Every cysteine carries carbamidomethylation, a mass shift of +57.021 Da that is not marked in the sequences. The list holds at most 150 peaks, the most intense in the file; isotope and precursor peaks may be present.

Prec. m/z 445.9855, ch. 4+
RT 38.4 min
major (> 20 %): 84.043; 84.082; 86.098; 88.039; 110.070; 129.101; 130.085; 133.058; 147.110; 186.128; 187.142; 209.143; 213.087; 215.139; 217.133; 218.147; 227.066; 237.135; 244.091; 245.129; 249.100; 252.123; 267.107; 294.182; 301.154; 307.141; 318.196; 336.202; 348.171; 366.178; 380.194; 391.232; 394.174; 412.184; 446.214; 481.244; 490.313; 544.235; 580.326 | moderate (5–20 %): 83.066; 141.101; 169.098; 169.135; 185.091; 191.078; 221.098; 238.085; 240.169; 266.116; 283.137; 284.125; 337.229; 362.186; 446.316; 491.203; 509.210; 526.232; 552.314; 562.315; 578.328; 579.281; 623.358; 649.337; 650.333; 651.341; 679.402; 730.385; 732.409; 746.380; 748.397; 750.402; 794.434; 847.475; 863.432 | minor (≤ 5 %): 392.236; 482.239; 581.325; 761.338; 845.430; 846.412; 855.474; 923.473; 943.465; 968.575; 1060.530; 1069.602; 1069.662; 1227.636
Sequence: DQGKDPATLEHVVPFK, very high
Elemental formula: C80H125N21O25
Theoretical neutral mass: 1779.9155 Da
Mass error: -1.5 ppm
Intensity explained: 52%
Cleavages seen: 9 of 15
Observed mass: 1779.913 Da
Peak annotations: 84.043 -> imm(E-H2O), 84.082 -> imm(K-NH3), 86.098 -> imm(L/I), 88.039 -> a1, 110.070 -> imm(H), 129.101 -> y1-H2O, 130.085 -> y1-NH3, 147.110 -> y1, 227.066 -> b2-NH3, 237.135 -> y4-NH3 2+, 244.091 -> b2, 284.125 -> int. DPA, 294.182 -> y2, 301.154 -> int. GKD, 336.202 -> int. HVV, 348.171 -> int. EHV-H2O, 362.186 -> int. LEH-H2O, 366.178 -> int. EHV, 380.194 -> int. LEH, 391.232 -> y3, 392.236 -> y3 isotope, 412.184 -> b4-NH3, 481.244 -> int. TLEH, 482.239 -> int. TLEH isotope, 490.313 -> y4, 526.232 -> b5-H2O, 544.235 -> b5, 562.315 -> y10-NH3 2+, 649.337 -> int. PATLEH, 732.409 -> y13-NH3 2+, 855.474 -> y7, 968.575 -> y8, 1069.602 -> y9

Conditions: Proteins were proteolysed with trypsin.